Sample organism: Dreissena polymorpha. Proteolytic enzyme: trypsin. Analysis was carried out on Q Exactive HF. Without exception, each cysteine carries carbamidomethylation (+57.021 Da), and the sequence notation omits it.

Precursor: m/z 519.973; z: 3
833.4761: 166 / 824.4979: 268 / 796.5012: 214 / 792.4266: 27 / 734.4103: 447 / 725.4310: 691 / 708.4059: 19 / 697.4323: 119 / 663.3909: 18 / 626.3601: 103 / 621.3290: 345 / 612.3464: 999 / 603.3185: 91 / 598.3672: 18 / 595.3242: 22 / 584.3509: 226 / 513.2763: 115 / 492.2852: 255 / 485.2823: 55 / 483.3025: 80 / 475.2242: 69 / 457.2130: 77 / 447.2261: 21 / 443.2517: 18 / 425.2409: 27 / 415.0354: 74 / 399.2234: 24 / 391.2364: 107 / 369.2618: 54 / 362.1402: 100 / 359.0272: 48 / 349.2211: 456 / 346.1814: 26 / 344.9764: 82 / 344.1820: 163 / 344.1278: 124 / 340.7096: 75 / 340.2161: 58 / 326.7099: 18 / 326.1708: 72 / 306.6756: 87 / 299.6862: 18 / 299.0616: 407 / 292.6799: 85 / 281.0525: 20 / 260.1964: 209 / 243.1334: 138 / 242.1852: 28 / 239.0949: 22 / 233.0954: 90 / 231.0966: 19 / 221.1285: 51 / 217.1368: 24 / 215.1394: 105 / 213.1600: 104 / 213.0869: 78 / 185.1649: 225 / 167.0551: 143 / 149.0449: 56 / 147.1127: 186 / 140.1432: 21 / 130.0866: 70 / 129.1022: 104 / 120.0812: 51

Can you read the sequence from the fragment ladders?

Since the precursor at m/z 519.973 has charge 3+, its neutral mass is 1556.897 Da.

y series, C-terminal end first, starting from the mass of water plus a proton (19.018):
y1 147.1127: +128.0949 = K
y2 260.1964: +113.0837 = L/I
y3 391.2364: +131.0400 = M
y4 492.2852: +101.0488 = T
y5 621.3290: +129.0438 = E
y6 734.4103: +113.0813 = L/I
y7 833.4761: +99.0658 = V
MH+ - last y ion: 724.43 = an unread stretch

b series read N-terminus first; origin at a proton (1.007):
b2 213.1600: +212.1527 = a gap that may be L/I + V (this step gives no order)
b3 369.2618: +156.1018 = R
b4 483.3025: +114.0407 = N
b5 612.3464: +129.0439 = E
b6 725.4310: +113.0846 = L/I
b7 824.4979: +99.0669 = V

Together the steps give <gap 212.1527>RNELVLETMLK, with each open stretch written as its mass. Mass does not tell L from I, so L stands for either.

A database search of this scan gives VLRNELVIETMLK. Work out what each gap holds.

212.1527 Da is VL, whose residues add up to 212.152.
Its calculated mass is 1556.896 Da, and the precursor gives 1556.897.

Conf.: 0.95
Ion assignments: 129.1022 -> y1-H2O; 130.0866 -> y1-NH3; 147.1127 -> y1; 185.1649 -> a2; 213.0869 -> int. ET-H2O; 213.1600 -> b2; 215.1394 -> int. EL-CO; 231.0966 -> int. ET; 233.0954 -> int. TM; 242.1852 -> y2-H2O; 243.1334 -> int. EL; 260.1964 -> y2; 306.6756 -> b5++; 326.1708 -> int. IET-H2O; 344.1278 -> int. ETM-H2O; 344.1820 -> int. IET; 346.1814 -> int. TML; 362.1402 -> int. ETM; 369.2618 -> b3; 391.2364 -> y3; 443.2517 -> int. VIET; 475.2242 -> int. IETM; 483.3025 -> b4; 492.2852 -> y4; 513.2763 -> int. LRNE; 584.3509 -> a5; 595.3242 -> y10++; 603.3185 -> y5-H2O; 612.3464 -> b5; 621.3290 -> y5; 697.4323 -> a6; 708.4059 -> b6-NH3; 725.4310 -> b6; 734.4103 -> y6; 796.5012 -> a7; 824.4979 -> b7; 833.4761 -> y7